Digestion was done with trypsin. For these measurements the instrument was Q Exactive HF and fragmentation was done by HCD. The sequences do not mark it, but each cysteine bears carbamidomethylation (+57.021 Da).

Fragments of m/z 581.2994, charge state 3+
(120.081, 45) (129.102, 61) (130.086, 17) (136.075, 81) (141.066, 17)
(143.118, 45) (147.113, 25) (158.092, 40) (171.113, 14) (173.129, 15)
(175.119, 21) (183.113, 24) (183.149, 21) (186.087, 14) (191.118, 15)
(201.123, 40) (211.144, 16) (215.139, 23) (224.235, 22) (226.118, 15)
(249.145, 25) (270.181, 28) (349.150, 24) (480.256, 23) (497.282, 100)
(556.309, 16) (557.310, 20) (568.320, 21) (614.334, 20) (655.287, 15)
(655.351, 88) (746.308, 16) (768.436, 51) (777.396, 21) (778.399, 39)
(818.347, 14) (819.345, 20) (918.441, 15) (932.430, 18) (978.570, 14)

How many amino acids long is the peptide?
17 amino acid residues.

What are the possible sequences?
NAYGSPSSPLLSAPPQR
Confidence in the match: 99%
Lower-ranked matches: none found

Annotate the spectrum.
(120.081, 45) [n/a] (129.102, 61) [n/a] (130.086, 17) [n/a] (136.075, 81) [imm(Y)] (141.066, 17) [n/a]
(143.118, 45) [n/a] (147.113, 25) [n/a] (158.092, 40) [a2] (171.113, 14) [n/a] (173.129, 15) [LS-CO internal]
(175.119, 21) [y1] (183.113, 24) [LS-H2O internal] (183.149, 21) [PL-CO internal] (186.087, 14) [b2] (191.118, 15) [n/a]
(201.123, 40) [LS internal] (211.144, 16) [PL internal] (215.139, 23) [n/a] (224.235, 22) [n/a] (226.118, 15) [PQ internal]
(249.145, 25) [y4^2+] (270.181, 28) [n/a] (349.150, 24) [b3] (480.256, 23) [y4-NH3] (497.282, 100) [y4]
(556.309, 16) [n/a] (557.310, 20) [n/a] (568.320, 21) [y5] (614.334, 20) [n/a] (655.287, 15) [n/a]
(655.351, 88) [y6] (746.308, 16) [b8-H2O] (768.436, 51) [y7] (777.396, 21) [n/a] (778.399, 39) [n/a]
(818.347, 14) [n/a] (819.345, 20) [n/a] (918.441, 15) [n/a] (932.430, 18) [n/a] (978.570, 14) [y9]

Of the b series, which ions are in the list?
b2 and b3.